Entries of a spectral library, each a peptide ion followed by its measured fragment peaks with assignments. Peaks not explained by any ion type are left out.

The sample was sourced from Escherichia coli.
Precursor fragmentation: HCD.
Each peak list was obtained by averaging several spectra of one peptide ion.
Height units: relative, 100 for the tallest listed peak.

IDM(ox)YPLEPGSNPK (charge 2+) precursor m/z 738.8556
183.149/2.5 (PL-CO internal)
201.123/2.7 (a2)
211.144/2.7 (PL internal)
229.118/5.8 (b2)
244.165/5.5 (y2)
261.127/9.6 (YP internal)
263.069/15.9 (DM(ox) internal)
283.111/13.4 (M(ox)Y-CO internal)
311.106/4.6 (M(ox)Y internal)
312.155/3.6 (b3-CH4SO)
358.209/2.8 (y3)
376.154/49.4 (b3)
426.133/7.1 (DM(ox)Y internal)
469.751/7.0 (y9²⁺)
511.224/10.7 (a4)
539.218/5.7 (b4)
551.282/3.6 (y10²⁺)
581.303/2.7 (y6-H2O)
582.290/2.9 (y6-NH3)
599.315/58.3 (y6)
706.857/5.7 (precursor-CH4SO²⁺)
710.343/4.5 (y7-H2O)
728.357/9.0 (y7)
841.444/6.9 (y8)
878.398/2.5 (b7)
920.486/3.2 (y9-H2O)
921.474/2.7 (y9-NH3)
938.494/100.0 (y9)
1101.558/17.7 (y10)
Confidence: high